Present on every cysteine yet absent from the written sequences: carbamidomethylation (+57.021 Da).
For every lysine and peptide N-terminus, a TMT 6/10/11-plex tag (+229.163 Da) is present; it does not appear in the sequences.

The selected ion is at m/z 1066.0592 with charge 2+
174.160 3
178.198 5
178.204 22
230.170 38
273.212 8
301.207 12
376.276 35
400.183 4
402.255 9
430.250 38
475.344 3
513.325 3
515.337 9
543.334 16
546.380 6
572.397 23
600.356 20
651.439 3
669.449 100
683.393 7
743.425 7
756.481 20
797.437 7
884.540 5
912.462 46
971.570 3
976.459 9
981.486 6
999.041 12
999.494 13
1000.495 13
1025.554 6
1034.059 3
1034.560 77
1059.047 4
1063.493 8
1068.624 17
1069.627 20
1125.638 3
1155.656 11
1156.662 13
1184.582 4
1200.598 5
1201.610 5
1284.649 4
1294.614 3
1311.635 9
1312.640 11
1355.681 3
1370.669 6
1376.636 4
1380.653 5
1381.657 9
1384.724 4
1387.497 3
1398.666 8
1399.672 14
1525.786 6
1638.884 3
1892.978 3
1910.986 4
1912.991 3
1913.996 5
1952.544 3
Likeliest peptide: AELGM(+15.99)NDSPSQSPPVK
Confidence: confident, 99%
Modifications: oxidation on M5
Monoisotopic mass: 2130.1033 Da
Mass error: +0.3 ppm
Explained intensity: 71%
Precursor neutral mass: 2130.104 Da
Residues the ladder does not order: N6-D7
Peaks accounted for: 669.45 is y4, 912.46 is b7-CH4SO, 230.17 is intact tag, 430.25 is b2, 376.28 is y1, 572.40 is y3, 600.36 is b4, 756.48 is y5, 1069.63 is y8+i, 1068.62 is y8, 543.33 is b3, 1399.67 is b12-CH4SO+i, 1000.50 is b8-CH4SO+i, 999.49 is b8-CH4SO, 1156.66 is y9+i, 301.21 is b1, 1312.64 is b11-CH4SO+i, 1155.66 is y9, 402.26 is a2, 976.46 is b7, 515.34 is a3, 1311.64 is b11-CH4SO, 273.21 is a1, 1398.67 is b12-CH4SO, 1063.49 is b8, 797.44 is b6-CH4SO, 683.39 is b5-CH4SO, 884.54 is y6, 400.18 is internal-SPSQ, 1384.72 is y11, 971.57 is y7, 475.34 is y2, 651.44 is y4-H2O, 1034.06 is precursor-CH4SO^2

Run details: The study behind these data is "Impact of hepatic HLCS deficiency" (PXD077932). Species of origin: Mus musculus. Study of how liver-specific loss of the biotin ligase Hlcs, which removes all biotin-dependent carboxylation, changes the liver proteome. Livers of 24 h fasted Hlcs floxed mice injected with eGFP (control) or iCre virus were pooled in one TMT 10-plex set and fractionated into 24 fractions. Sample conditions: run type: fraction series; material: liver; genotype: Hlcs floxed; time: 24 h fasted; tmt mix: eGFP-injected control and iCre-injected Hlcs liver knockout; fraction: 17. Proteins were proteolysed with trypsin. Instrument: Orbitrap Fusion Lumos; fragmentation: HCD.